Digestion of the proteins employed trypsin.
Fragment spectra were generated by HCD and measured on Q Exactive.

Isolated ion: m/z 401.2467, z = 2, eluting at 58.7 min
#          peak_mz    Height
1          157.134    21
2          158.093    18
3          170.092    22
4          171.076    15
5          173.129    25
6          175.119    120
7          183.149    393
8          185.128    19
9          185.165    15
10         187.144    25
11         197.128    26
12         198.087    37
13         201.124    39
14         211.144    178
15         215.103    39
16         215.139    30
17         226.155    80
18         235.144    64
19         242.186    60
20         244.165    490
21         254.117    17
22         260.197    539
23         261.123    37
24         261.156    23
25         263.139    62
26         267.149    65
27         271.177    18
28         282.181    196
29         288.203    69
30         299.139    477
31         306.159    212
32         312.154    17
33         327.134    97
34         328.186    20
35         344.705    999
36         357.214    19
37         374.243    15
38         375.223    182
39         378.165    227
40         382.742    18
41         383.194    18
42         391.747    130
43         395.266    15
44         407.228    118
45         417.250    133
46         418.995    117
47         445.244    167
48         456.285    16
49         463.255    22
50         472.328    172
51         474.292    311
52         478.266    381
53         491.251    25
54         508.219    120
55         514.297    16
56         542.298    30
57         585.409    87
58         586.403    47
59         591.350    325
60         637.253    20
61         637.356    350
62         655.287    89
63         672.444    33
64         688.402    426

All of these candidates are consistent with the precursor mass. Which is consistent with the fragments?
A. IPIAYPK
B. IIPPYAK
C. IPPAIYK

Option A. Matching the b and y ions to the spectrum gives 8 for A, 3 for B and 4 for C.

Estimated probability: 99%
Fragment annotation:
| m/z | ion |
|---|---|
| 344.705 | y6++ |
| 244.165 | y2 |
| 688.402 | y6 |
| 183.149 | a2 |
| 478.266 | y4 |
| 591.350 | y5 |
| 282.181 | int(PIA) |
| 211.144 | b2 |
| 445.244 | int(PIAY) |
| 407.228 | y3 |
| 226.155 | y2-H2O |
| 261.123 | int(YP) |
| 542.298 | int(PIAYP) |
| 157.134 | int(IA-CO) |
| 185.128 | int(IA) |
| 395.266 | b4 |